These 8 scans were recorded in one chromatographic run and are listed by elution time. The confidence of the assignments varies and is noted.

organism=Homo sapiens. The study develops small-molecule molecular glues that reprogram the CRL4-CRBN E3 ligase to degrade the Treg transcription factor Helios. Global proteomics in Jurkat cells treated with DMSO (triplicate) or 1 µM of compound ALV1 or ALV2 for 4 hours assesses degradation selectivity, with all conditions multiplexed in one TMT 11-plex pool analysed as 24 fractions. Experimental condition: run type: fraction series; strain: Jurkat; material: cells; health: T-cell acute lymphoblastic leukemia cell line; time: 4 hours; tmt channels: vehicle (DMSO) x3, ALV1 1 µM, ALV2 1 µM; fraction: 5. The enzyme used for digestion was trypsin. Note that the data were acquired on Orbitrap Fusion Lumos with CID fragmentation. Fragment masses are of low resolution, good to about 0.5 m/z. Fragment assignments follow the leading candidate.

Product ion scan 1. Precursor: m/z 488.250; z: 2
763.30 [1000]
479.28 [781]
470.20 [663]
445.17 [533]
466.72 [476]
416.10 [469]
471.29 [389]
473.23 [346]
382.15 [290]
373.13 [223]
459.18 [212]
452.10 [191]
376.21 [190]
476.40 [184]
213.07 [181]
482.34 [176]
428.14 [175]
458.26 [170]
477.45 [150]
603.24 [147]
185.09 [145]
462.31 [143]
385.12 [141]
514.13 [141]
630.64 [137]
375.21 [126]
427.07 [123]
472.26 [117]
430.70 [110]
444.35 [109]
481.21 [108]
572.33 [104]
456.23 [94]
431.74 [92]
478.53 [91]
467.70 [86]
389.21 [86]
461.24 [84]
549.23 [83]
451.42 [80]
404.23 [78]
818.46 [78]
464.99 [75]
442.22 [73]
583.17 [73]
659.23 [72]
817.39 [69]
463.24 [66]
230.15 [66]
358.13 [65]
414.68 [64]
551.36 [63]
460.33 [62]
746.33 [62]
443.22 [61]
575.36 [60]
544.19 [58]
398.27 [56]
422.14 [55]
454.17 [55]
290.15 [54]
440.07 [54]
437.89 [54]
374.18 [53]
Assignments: -
Match: no confident match

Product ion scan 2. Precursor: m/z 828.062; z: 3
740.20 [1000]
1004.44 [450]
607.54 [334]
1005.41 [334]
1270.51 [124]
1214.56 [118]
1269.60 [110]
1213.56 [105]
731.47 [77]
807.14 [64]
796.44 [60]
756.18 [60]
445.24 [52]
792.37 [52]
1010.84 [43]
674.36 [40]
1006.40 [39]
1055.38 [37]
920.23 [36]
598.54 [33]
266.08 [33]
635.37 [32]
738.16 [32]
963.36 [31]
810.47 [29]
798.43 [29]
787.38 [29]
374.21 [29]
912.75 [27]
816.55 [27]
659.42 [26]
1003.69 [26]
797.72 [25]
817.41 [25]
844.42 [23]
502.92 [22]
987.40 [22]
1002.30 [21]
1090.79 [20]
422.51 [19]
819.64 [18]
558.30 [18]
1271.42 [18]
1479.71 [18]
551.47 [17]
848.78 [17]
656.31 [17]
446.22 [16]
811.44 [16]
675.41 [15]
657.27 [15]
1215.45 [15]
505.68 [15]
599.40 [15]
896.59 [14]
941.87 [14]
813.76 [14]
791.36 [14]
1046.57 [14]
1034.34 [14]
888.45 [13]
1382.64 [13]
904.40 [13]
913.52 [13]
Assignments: 374.21 y3 | 445.24 y4 | 446.22 y4 isotope | 607.54 y11^2 | 740.20 y14^2 | 787.38 b4 | 798.43 b12^2 | 844.42 b5 | 987.40 b6-NH3 | 1002.30 y9 | 1004.44 b6 | 1005.41 b6 isotope | 1090.79 b18^2 | 1213.56 y11 | 1269.60 b9
Match: [TMT6plex]-WENQGC[Carbamidomethyl]PPAPNDNNTLAAQR
Chance of being right: 0.99
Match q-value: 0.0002
Protein's organism: Homo sapiens

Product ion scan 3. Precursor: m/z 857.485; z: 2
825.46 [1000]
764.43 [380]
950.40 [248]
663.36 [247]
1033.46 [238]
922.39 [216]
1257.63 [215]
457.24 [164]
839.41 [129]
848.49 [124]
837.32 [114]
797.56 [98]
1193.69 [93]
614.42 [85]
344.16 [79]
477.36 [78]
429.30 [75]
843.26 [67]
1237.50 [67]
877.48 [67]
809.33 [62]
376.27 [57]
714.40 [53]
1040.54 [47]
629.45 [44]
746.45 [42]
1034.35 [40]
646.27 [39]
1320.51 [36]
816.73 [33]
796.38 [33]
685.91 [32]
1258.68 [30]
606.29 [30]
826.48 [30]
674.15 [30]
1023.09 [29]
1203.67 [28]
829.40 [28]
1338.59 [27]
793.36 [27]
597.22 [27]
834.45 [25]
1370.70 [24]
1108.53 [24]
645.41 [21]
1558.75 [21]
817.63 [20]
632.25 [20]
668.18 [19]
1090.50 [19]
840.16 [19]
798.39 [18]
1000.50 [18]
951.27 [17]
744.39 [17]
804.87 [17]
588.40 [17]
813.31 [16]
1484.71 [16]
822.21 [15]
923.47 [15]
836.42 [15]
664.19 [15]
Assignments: 344.16 b1 | 376.27 y1 | 429.30 a2 | 457.24 b2 | 629.45 y9^2 | 685.91 y10^2 | 714.40 y4 | 825.46 a6 | 836.42 b6-NH3 | 848.49 prec-H2O^2 | 1000.50 b7 | 1257.63 y9 | 1258.68 y9 isotope | 1338.59 b10 | 1370.70 y10
Match: [TMT6plex]-NIPPSDM[Oxidation]PQIK[TMT6plex]
Chance of being right: 0.90
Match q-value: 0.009
Protein's organism: Homo sapiens

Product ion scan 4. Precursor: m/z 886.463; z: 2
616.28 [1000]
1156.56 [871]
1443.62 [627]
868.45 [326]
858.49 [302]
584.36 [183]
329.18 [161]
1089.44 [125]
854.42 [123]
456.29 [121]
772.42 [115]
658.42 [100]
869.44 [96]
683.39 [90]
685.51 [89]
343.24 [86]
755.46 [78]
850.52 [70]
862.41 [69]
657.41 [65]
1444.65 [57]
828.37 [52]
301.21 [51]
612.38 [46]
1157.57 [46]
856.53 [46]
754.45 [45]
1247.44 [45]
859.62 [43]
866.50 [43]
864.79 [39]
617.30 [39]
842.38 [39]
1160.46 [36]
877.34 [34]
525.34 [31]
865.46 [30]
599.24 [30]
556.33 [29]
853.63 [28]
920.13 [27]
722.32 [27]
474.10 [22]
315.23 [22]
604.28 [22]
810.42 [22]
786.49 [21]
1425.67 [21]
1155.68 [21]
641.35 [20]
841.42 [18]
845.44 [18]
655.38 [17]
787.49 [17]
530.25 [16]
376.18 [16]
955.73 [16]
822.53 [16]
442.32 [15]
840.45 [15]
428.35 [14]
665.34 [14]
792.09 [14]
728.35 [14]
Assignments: 301.21 a1 | 315.23 y3-H2O | 329.18 b1 | 525.34 b3 | 584.36 a4 | 599.24 y5-NH3 | 612.38 b4 | 616.28 y5 | 617.30 y5 isotope | 665.34 b5-H2O | 683.39 b5 | 722.32 y14^2 | 877.34 prec-H2O^2 | 1089.44 y10 | 1156.56 b10 | 1157.57 b10 isotope | 1160.46 y11 | 1247.44 y12 | 1425.67 y14-H2O | 1443.62 y14 | 1444.65 y14 isotope
Match: [TMT6plex]-VPVSAPSSSDPWTGR
Chance of being right: 0.90
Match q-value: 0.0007
Protein's organism: Homo sapiens

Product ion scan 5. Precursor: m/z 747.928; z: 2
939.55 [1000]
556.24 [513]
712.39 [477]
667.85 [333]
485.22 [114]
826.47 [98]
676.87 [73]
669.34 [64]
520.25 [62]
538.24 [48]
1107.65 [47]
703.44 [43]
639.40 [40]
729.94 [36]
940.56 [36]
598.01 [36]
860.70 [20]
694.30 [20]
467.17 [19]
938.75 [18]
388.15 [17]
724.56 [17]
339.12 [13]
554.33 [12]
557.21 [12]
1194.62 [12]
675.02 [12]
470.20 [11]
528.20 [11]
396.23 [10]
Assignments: -
Match: no peptide assigned

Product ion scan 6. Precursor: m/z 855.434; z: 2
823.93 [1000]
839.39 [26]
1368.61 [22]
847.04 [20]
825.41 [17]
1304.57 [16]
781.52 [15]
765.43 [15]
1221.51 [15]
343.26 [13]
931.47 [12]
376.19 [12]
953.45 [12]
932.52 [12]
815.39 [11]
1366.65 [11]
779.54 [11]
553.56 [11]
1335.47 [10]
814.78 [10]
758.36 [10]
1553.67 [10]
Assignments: 343.26 b1
Match: [TMT6plex]-LM[Oxidation]C[Carbamidomethyl]EINVMEAVR
Chance of being right: 0.60
Alternatives: another sequence or form (prob. 0.40)

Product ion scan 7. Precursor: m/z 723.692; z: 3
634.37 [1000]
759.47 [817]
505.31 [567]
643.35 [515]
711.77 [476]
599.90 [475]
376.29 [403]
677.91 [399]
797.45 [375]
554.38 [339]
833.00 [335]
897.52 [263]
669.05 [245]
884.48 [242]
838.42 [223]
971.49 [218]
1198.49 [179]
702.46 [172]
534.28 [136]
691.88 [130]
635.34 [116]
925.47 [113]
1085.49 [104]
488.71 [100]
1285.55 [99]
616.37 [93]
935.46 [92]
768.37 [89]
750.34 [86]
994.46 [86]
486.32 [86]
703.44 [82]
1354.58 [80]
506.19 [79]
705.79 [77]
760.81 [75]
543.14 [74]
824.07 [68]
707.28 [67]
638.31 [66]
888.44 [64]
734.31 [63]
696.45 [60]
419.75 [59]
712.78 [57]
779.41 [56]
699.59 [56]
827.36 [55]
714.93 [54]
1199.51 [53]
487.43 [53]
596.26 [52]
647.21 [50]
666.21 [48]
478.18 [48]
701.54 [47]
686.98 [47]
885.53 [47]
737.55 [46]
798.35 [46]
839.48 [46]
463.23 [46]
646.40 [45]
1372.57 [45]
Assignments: 376.29 y1 | 478.18 b2 | 486.32 y6^2 | 505.31 y2 | 506.19 y2 isotope | 599.90 b8^2 | 616.37 y3-H2O | 634.37 y3 | 635.34 y3 isotope | 638.31 b3 | 643.35 b9^2 | 677.91 b10-H2O^2 | 686.98 b10^2 | 707.28 b4-H2O | 759.47 b11-H2O^2 | 768.37 b11^2 | 779.41 y4-H2O | 797.45 y4 | 798.35 y4 isotope | 824.07 b12-H2O^2 | 833.00 b12^2 | 838.42 b5 | 839.48 b5 isotope | 884.48 y5 | 885.53 y5 isotope | 888.44 b13-H2O^2 | 897.52 b13^2 | 925.47 b6 | 971.49 y6 | 1085.49 b7 | 1198.49 b8 | 1199.51 b8 isotope | 1285.55 b9 | 1354.58 b10-H2O | 1372.57 b10
Match: [TMT6plex]-TFC[Carbamidomethyl]SLSC[Carbamidomethyl]LSSYEEK[TMT6plex]
Chance of being right: 0.99
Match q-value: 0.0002
Protein's organism: Homo sapiens

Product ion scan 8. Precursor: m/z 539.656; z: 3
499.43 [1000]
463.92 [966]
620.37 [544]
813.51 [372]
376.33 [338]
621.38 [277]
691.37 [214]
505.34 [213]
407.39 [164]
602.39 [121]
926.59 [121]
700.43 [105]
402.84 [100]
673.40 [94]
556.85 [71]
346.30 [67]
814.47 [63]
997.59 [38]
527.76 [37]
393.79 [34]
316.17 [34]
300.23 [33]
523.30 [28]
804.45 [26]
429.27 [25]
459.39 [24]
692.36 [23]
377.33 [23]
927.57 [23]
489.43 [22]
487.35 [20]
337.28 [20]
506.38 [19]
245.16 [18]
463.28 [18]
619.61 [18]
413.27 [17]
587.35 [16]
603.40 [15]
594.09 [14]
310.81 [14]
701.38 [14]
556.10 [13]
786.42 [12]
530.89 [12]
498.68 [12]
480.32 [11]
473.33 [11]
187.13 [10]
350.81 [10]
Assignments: 346.30 y4^2 | 376.33 y1 | 377.33 y1 isotope | 393.79 y5-H2O^2 | 402.84 y5^2 | 407.39 b5^2 | 459.39 y6^2 | 463.92 b6^2 | 487.35 y2-H2O | 499.43 b7^2 | 505.34 y2 | 506.38 y2 isotope | 556.85 b8^2 | 587.35 b3 | 602.39 y3-H2O | 603.40 y3-H2O isotope | 620.37 y3 | 673.40 y4-H2O | 691.37 y4 | 692.36 y4 isotope | 700.43 b4 | 701.38 b4 isotope | 804.45 y5 | 813.51 b5 | 814.47 b5 isotope | 926.59 b6 | 927.57 b6 isotope | 997.59 b7
Match: [TMT6plex]-EDILLLADEK[TMT6plex]
Chance of being right: 0.99
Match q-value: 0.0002
Protein's organism: Homo sapiens